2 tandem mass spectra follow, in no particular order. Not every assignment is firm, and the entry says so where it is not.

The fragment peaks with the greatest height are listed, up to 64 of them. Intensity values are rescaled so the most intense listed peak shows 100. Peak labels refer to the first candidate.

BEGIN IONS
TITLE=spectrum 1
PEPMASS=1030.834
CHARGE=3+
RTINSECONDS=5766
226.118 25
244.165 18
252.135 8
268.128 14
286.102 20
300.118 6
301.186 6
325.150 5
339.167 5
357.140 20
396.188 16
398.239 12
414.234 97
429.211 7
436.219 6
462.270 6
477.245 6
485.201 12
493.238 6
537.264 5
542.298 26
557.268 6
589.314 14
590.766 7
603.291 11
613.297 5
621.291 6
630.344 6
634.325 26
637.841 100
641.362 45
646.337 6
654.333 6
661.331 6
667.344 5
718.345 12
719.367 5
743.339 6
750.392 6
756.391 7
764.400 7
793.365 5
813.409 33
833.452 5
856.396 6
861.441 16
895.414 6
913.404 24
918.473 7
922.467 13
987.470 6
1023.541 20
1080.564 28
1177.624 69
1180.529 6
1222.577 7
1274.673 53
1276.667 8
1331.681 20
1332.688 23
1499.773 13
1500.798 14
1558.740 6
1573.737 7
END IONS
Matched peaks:
244.165 → y2+
252.135 → int PGP
268.128 → int P[Oxidation]GP
300.118 → int GEP[Oxidation]
301.186 → y3+
325.150 → int GPP[Oxidation]G
357.140 → int GEP[Oxidation]G
414.234 → y4+
603.291 → b13++
634.325 → y13++
813.409 → y17++
1023.541 → y11+
Candidates, best first:
- GLP[Oxidation]GPEGPKGEP[Oxidation]GIM[Oxidation]GPFGMP[Oxidation]GTSIPGPP[Oxidation]GPK | doubtful, 10%
- GLP[Oxidation]GP[Oxidation]EGPKGEP[Oxidation]GIMGPFGMP[Oxidation]GTSIPGPP[Oxidation]GPK | doubtful, 5%
- GLP[Oxidation]GP[Oxidation]EGPKGEPGIM[Oxidation]GPFGMP[Oxidation]GTSIPGPP[Oxidation]GPK | doubtful, 5%
- GLP[Oxidation]GP[Oxidation]EGPKGEPGIM[Oxidation]GPFGMP[Oxidation]GTSIP[Oxidation]GPPGPK | doubtful, 5%
These differ only in where the modification sits.

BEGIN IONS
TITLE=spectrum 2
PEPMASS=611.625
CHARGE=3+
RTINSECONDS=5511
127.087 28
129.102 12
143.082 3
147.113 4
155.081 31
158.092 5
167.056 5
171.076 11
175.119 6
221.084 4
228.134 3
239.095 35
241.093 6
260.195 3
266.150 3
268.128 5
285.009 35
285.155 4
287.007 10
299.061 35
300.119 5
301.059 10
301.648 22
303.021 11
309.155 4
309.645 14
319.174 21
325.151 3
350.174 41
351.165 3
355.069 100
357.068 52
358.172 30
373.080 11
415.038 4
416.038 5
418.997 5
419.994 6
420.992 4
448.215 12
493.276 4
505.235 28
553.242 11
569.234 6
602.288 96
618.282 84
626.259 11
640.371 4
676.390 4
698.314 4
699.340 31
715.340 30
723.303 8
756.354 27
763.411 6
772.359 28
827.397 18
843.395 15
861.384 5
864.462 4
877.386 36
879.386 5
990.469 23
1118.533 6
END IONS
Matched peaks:
127.087 → a2+
155.081 → b2+
158.092 → y1-NH3+
175.119 → y1+
268.128 → b3+
300.119 → int P[Oxidation]GE
309.155 → int GPPG
309.645 → y6++
319.174 → y3+
325.151 → b4+
358.172 → y7++
448.215 → y4+
493.276 → int PPGLAG
505.235 → y5+
553.242 → int PM[Oxidation]GPPG
569.234 → b6+
618.282 → y6+
626.259 → b7+
698.314 → y7-NH3+
715.340 → y7+
723.303 → b8+
772.359 → y8+
843.395 → y9+
877.386 → b10+
990.469 → b11+
1118.533 → b13+
Candidates, best first:
- GPP[Oxidation]GPM[Oxidation]GPPGLAGPP[Oxidation]GESGR | tentative, 40%
- GPP[Oxidation]GPMGPP[Oxidation]GLAGPP[Oxidation]GESGR | doubtful, 15%
- GPP[Oxidation]GP[Oxidation]MGPPGLAGPP[Oxidation]GESGR | doubtful, 5%
These differ only in where the modification sits.

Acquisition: Species: Homo sapiens. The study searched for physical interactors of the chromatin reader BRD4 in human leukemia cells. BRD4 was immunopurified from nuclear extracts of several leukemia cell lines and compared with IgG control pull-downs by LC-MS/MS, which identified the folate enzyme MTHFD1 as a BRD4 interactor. Conditions of this sample: material: nuclear extract of leukemia cells; treatment: IgG control pull-down; extract: BRD4 immunopurification, on-bead digest. The protein sample was treated with trypsin for digestion. Note that the data were acquired on Q Exactive with HCD fragmentation.